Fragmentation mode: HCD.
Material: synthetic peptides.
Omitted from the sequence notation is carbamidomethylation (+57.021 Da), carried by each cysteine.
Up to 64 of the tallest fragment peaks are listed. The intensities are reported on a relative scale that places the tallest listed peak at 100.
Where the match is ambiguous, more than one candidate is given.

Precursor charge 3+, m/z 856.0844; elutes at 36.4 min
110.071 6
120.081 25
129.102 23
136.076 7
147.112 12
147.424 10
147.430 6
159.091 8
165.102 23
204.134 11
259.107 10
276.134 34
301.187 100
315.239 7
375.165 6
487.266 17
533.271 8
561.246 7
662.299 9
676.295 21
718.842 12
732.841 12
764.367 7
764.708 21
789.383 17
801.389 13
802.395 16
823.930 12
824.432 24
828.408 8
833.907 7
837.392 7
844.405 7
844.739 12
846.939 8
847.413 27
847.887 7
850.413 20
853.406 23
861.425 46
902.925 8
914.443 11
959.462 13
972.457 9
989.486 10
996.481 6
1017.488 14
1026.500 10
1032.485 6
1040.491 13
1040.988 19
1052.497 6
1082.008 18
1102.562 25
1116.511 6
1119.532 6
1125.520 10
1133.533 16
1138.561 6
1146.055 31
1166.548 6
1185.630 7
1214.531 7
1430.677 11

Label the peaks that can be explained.
y1 = 147.112, y2 = 204.134, y3 = 301.187, y4 = 487.266, y6 = 764.367, y7 = 861.425, y8 = 989.486, y9 = 1102.562, y14^2 = 828.408, y17^2 = 1017.488, y18^2 = 1082.008, y19^2 = 1146.055, b2 = 276.134, b4 = 533.271, b10 = 1214.531, b11^2 = 676.295, b12^2 = 732.841, b13^2 = 789.383, b14^2 = 853.406, b17^2 = 1040.491, b18^2 = 1133.533, y1-H2O = 129.102, y7-NH3 = 844.405, y8-NH3 = 972.457, b2-NH3 = 259.107, parent-NH3^3 = 850.413, internal PNY = 375.165, internal PNYW = 561.246, imm H = 110.071, imm F = 120.081, imm Y = 136.076, imm W = 159.091, b17^2 13C = 1040.988

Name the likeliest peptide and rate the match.
* FQKENYTTSDHLLQPNYWPGK | 0.99

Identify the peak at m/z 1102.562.
The annotation at m/z 1102.562 is y9, which stands for the last 9 residues (LQPNYWPGK), charge 1+.

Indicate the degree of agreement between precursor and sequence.
The calculated m/z comes out at 856.0836, for an error of +1.0 ppm.

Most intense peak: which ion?
The ion y3 gives the peak at m/z 301.187; it corresponds to the last 3 residues (PGK), charge 1+.